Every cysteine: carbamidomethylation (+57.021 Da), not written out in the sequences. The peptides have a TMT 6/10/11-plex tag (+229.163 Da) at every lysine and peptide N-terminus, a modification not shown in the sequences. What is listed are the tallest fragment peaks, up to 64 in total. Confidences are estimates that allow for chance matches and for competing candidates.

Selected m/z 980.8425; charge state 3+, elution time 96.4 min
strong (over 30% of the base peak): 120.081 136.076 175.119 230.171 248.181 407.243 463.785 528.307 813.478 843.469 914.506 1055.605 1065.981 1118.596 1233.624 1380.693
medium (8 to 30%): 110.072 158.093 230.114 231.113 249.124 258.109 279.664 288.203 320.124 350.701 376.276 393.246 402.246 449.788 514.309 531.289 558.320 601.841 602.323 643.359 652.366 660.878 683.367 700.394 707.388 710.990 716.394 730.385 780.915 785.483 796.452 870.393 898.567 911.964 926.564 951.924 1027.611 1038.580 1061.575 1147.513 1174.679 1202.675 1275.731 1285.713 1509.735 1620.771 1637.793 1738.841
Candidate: RGDAALIEFTQEFDGFALQAENLR
Probability correct: 99%
Calculated mass: 2939.4980 Da; Precursor mass error: +2.6 ppm; Matched intensity: 81%; Stretches of unproven order: R1-D3
Assigned peaks: 175.119 -> y1; 288.203 -> y2; 402.246 -> y3; 531.289 -> y4; 602.323 -> y5; 730.385 -> y6; 843.469 -> y7; 914.506 -> y8; 1061.575 -> y9; 1118.596 -> y10; 1233.624 -> y11; 1380.693 -> y12; 1509.735 -> y13; 1637.793 -> y14; 1738.841 -> y15; 558.320 -> b3; 279.664 -> b3++; 700.394 -> b5; 350.701 -> b5++; 813.478 -> b6; 407.243 -> b6++; 926.564 -> b7; 463.785 -> b7++; 1055.605 -> b8; 528.307 -> b8++; 1202.675 -> b9; 601.841 -> b9++; 652.366 -> b10++; 716.394 -> b11++; 780.915 -> b12++; 911.964 -> b14++; 158.093 -> y1-NH3; 1620.771 -> y14-NH3; 683.367 -> b5-NH3; 796.452 -> b6-NH3; 1038.580 -> b8-NH3; 1285.713 -> b10-H2O; 643.359 -> b10-H2O++; 707.388 -> b11-H2O++; 785.483 -> a6; 898.567 -> a7; 1027.611 -> a8; 1174.679 -> a9; 230.114 -> int(TQ); 231.113 -> int(FT-H2O); 249.124 -> int(FT); 258.109 -> int(QE); 320.124 -> int(FDG); 120.081 -> Imm-F; 230.171 -> intact tag

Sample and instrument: The origin of the sample is Synechococcus elongatus PCC 7942 = FACHB-805. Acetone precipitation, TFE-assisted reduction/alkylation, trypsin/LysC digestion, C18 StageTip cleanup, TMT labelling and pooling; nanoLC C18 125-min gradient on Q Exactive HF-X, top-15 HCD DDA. Recorded for this sample: strain: PCC 7942; method: TMT labelling, nanoLC-MS/MS Q Exactive HF-X, HCD DDA; mixed conditions: uninduced, 2 h induced, 4 h induced degron system (3 replicates each). The digestion used trypsin.